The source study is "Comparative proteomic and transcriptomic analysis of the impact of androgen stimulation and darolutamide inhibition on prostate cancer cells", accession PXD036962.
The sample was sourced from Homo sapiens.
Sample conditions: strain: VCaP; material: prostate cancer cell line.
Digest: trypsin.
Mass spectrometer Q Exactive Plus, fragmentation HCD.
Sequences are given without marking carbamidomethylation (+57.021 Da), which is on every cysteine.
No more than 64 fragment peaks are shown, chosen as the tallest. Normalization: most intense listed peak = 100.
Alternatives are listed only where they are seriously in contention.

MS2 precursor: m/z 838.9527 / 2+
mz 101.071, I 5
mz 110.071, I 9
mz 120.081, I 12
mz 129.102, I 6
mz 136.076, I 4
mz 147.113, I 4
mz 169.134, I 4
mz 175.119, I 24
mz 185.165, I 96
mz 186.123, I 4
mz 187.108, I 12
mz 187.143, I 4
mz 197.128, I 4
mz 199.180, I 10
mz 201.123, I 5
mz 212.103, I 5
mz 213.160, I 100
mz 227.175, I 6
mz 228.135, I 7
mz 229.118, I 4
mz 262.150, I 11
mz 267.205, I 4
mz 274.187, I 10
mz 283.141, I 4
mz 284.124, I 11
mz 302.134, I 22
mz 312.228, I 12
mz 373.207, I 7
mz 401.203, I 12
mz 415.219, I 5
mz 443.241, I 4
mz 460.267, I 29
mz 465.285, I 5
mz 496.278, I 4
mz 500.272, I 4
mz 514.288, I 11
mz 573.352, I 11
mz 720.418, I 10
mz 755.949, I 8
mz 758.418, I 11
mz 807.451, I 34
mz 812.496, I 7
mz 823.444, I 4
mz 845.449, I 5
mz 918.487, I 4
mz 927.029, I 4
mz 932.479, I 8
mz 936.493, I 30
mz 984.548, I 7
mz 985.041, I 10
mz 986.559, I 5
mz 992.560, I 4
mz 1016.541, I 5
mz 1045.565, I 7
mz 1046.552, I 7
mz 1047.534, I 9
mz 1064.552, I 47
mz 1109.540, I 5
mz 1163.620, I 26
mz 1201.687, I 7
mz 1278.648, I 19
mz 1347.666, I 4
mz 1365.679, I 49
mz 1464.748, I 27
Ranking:
#1 VIVSDVQESFIWVR (99%)
Monoisotopic mass: 1675.8934 Da
Intensity explained: 76%
Cleavages seen: 12 of 13
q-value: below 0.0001
Protein's organism: Homo sapiens
Precursor neutral mass: 1675.891 Da
Order taken from the database: V1-I2
Fragment annotation:
175.119 y1
274.187 y2
460.267 y3
573.352 y4
720.418 y5
807.451 y6
936.493 y7
1064.552 y8
1163.620 y9
1278.648 y10
1365.679 y11
1464.748 y12
213.160 b2
312.228 b3
514.288 b5
443.241 y3-NH3
918.487 y7-H2O
1047.534 y8-NH3
1347.666 y11-H2O
496.278 b5-H2O
185.165 a2
187.108 internal VS
228.135 internal VQ
284.124 internal VSD-H2O
302.134 internal VSD
401.203 internal VSDV
415.219 internal IVSD
101.071 immonium Q
120.081 immonium F